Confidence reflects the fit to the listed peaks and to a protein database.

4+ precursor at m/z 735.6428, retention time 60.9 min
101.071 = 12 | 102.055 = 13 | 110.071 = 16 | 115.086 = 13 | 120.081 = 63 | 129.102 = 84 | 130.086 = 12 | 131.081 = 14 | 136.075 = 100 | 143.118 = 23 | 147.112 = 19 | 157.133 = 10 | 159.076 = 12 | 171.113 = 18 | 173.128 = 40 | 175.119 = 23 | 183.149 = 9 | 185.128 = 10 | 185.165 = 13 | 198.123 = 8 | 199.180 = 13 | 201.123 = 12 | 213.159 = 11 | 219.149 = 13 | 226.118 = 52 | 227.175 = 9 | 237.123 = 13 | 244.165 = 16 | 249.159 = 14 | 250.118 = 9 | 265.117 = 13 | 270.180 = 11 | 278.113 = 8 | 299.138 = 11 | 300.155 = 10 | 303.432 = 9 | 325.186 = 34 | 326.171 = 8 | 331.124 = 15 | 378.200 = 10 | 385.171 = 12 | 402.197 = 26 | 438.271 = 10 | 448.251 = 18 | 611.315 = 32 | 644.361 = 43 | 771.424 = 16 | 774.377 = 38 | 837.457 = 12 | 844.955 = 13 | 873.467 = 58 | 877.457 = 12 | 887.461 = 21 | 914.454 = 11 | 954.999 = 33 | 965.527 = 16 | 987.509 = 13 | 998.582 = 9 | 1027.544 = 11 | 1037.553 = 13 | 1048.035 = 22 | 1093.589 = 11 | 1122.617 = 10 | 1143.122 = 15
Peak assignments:
147.112	y1 +K
644.361	y6
998.582	y10
987.509	y19²⁺
1093.589	y21²⁺ +IV
1143.122	y22²⁺ +V
837.457	y24³⁺ +PQ
159.076	b2 +AS
331.124	b4 +DG
129.102	y1-H2O
130.086	y1-NH3
1048.035	b21-NH3²⁺
131.081	a2
101.071	imm. Q
102.055	imm. E
110.071	imm. H
Proposed peptide: ASDGVPQVIVVLTHGHSEDGLALPSAELK 90%
Modifications: none | Molecular formula: C129H211N35O43 | Precursor error: +0.7 ppm | Share of listed intensity explained: 25% | Backbone bonds with an ion: 9 of 28 | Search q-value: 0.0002 | Observed mass: 2938.542 Da | Order not shown by the fragments: A1-S2, D3-G4, P6-Q7, I9-V10, V11-D19, G20-L23, P24-L28

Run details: Digestion was done with trypsin. Acquisition instrument: Q Exactive HF-X.